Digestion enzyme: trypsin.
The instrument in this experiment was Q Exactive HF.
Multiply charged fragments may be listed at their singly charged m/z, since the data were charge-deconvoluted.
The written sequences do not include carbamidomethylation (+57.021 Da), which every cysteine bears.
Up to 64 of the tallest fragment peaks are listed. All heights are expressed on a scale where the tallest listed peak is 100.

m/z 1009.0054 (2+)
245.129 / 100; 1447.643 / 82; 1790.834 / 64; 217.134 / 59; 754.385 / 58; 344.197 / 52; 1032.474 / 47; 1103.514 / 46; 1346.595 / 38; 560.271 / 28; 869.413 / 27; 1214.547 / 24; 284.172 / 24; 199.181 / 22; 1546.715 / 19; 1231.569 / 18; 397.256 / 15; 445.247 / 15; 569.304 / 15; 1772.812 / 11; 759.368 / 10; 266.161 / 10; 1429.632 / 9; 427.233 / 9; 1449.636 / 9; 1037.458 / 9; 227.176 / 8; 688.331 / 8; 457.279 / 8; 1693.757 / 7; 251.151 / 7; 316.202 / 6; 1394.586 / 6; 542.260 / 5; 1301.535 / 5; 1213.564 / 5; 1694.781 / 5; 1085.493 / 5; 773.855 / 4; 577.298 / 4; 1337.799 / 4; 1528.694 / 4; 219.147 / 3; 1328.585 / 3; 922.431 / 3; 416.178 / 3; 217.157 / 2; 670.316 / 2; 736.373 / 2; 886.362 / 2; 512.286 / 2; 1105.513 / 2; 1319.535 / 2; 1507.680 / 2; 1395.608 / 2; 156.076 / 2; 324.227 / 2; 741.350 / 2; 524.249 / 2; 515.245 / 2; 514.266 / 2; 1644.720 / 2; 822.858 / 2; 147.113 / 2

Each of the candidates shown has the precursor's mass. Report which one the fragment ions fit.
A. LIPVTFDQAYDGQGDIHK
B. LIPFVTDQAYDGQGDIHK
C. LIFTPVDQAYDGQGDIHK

B, sequence LIPFVTDQAYDGQGDIHK.

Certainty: 99%
Fragment ions: [(245.129, "internal-PF"), (1447.643, "y13"), (1790.834, "y16"), (217.134, "internal-PF-CO"), (754.385, "y7"), (344.197, "internal-PFV"), (1032.474, "y9"), (1103.514, "y10"), (1346.595, "y12"), (560.271, "internal-PFVTD"), (869.413, "y8"), (1214.547, "y11-NH3"), (284.172, "y2"), (199.181, "a2"), (1546.715, "y14"), (1231.569, "y11"), (397.256, "y3"), (445.247, "internal-PFVT"), (569.304, "y5"), (1772.812, "y16-H2O"), (266.161, "y2-H2O"), (1429.632, "y13-H2O"), (227.176, "b2"), (688.331, "internal-PFVTDQ"), (457.279, "internal-IPFV"), (251.151, "internal-IH"), (1213.564, "y11-H2O"), (1085.493, "y10-H2O"), (773.855, "y14²⁺"), (1528.694, "y14-H2O"), (1328.585, "y12-H2O"), (416.178, "internal-TDQA"), (736.373, "y7-H2O"), (512.286, "y4"), (324.227, "b3"), (147.113, "y1")]